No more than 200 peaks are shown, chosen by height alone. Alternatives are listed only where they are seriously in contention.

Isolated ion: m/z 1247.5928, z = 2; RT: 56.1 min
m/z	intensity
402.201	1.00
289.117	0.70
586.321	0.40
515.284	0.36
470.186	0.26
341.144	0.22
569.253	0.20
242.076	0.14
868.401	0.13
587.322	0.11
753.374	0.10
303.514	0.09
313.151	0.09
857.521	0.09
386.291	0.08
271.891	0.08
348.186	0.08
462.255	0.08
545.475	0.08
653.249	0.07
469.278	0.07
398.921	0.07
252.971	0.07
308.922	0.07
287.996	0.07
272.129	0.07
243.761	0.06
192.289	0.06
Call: [Delta:H(2)C(2)]-FDIIAYYTGDSQLIDQYEVSK, 0.40
Measured neutral mass: 2493.171 Da
Fragment ions:
b2	289.117
b3	402.201
y4	462.255
b4	515.284
b5	586.321
b5 isotope	587.322
y6	753.374
y7	868.401

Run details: Sampled organism(s): Flavobacterium johnsoniae UW101. The protease here was trypsin. Instrument of acquisition: Orbitrap Fusion Lumos.